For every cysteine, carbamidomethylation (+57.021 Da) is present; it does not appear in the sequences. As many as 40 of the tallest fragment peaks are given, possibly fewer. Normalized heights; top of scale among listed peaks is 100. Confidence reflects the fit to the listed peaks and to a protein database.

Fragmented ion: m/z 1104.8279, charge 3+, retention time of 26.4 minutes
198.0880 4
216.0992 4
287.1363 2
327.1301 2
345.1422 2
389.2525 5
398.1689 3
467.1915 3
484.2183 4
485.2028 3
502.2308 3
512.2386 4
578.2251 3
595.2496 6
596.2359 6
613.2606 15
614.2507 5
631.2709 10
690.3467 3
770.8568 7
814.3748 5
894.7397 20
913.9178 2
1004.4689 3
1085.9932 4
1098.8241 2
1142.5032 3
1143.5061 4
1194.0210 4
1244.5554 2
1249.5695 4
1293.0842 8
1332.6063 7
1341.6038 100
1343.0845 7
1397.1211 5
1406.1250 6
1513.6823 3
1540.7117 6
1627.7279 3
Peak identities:
198.09,b(3)-H2O
216.10,b(3)
287.14,b(4)
327.13,SQE-H2O internal
345.14,SQE internal
389.25,y(3)
484.22,b(6)-H2O
485.20,b(6)-NH3
502.23,b(6)
512.24,PPTTD internal
613.26,b(7)-H2O
614.25,b(7)-NH3
631.27,b(7)
690.35,y(6)
770.86,y(15)(2+)
814.37,y(16)(2+)
913.92,y(18)(2+)
1004.47,y(9)
1085.99,y(21)(2+)
1098.82,prec-H2O(3+)
1142.50,b(12)
1143.51,y(22)(2+)
1194.02,y(23)(2+)
1244.56,y(24)(2+)
1249.57,y(12)
1293.08,y(25)(2+)
1332.61,y(26)-H2O(2+)
1341.60,y(26)(2+)
1397.12,y(27)-H2O(2+)
1406.13,y(27)(2+)
1513.68,y(29)(2+)
1540.71,y(15)
1627.73,y(16)
Proposed sequence: GTGASQEPPTTDSQEAQSPGHSSAGQEGEDTLR 99%
Bond coverage: 16 of 32
Precursor neutral mass: 3311.462 Da
Order not shown by the fragments: G1-G3, S5-Q6, S13-E15, A16-Q17, P19-H21, S22-A24, G25-E27, G28-D30, T31-R33

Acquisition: organism=Homo sapiens. Ion dissociation was performed by HCD.